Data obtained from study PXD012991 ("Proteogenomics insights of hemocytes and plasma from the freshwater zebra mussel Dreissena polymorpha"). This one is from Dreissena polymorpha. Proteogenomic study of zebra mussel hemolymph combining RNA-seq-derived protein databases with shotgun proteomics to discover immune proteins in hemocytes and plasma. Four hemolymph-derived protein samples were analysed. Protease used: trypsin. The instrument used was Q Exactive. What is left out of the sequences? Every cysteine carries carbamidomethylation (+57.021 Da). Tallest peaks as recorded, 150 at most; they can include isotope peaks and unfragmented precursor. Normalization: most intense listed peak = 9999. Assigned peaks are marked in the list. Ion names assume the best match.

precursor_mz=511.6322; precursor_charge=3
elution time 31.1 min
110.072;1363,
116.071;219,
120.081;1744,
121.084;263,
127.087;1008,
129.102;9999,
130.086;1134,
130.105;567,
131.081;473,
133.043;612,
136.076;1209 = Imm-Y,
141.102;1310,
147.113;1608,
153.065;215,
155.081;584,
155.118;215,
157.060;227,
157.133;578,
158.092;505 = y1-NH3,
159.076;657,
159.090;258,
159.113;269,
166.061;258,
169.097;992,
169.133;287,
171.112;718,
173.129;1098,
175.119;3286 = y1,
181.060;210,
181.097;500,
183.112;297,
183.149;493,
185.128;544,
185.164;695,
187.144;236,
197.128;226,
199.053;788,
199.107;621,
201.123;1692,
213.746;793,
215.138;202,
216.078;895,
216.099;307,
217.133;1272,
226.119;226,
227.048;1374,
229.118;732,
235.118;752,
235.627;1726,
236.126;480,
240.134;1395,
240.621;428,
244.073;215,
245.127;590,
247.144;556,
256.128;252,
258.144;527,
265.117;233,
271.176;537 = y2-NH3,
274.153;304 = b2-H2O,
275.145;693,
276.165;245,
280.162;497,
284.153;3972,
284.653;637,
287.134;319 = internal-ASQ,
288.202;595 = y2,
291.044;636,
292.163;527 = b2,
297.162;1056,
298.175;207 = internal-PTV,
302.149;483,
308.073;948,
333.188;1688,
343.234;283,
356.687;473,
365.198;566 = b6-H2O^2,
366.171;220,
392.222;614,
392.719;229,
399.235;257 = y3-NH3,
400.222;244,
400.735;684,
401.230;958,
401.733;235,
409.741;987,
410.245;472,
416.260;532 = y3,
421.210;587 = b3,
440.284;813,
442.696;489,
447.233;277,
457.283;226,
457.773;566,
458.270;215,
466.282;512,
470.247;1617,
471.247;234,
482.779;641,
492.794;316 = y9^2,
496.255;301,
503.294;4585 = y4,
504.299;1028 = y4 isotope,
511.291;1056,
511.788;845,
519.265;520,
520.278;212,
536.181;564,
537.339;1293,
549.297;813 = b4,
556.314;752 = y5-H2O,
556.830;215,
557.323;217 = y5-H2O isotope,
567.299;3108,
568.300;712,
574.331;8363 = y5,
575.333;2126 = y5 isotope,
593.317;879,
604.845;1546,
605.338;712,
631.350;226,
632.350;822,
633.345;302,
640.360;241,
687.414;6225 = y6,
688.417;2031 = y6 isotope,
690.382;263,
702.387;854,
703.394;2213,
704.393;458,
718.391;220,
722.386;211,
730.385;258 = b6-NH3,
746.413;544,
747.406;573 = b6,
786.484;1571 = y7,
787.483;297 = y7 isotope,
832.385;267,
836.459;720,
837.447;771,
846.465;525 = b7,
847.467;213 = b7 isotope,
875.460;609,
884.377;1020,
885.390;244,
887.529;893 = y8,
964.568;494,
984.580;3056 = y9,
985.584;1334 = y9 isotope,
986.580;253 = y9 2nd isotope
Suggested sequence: KYEKPTVLASQIR (confident, 99%)
PTMs: none
Chemical formula: C69H117N19O20
Monoisotopic mass: 1531.8722 Da
Precursor error: +1.7 ppm
Explained intensity: 33%
Bond coverage: 11 of 12
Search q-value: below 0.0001
Species: Dreissena polymorpha
Stretches of unproven order: K1-Y2
Probably co-isolated: CM[Oxidation]LDIDSDPHSAR, charge 3, m/z 511.55; its peaks: b2 308.073, y3 333.188, y4 470.247, b4 536.181, y5 567.299